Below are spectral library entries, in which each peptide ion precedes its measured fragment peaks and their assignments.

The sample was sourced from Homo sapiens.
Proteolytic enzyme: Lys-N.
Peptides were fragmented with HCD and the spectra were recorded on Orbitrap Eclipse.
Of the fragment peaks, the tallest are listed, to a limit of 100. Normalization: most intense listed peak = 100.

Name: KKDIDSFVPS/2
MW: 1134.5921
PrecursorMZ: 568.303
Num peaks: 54
120.080 4 imm. F
129.102 10
136.075 4
141.103 1
185.091 1 y2-H2O
195.112 2
197.166 2
203.102 63 y2
203.138 1
229.018 2
235.109 1
257.196 2 b2
268.178 2
285.206 1
302.173 1 y3
357.210 1 int(KDI)
372.223 1 b3
373.269 1
403.723 3
441.329 4
453.258 3
468.344 4
469.323 16
472.231 1
485.304 1 b4
523.370 3
524.405 2
533.356 1
540.397 100
550.252 1
551.366 4
560.238 1
578.230 1
600.332 3 b5
603.287 2
634.338 1
652.821 2
653.314 1
669.351 1 b6-H2O
687.371 3 b6
688.360 2
779.369 1
784.429 2
800.365 1
802.430 1
805.409 3
806.433 2 a7
816.425 2 b7-H2O
820.421 2
834.434 10 b7
905.505 5 a8
906.520 2
915.496 3 b8-H2O
933.501 25 b8
Assignment confidence: confident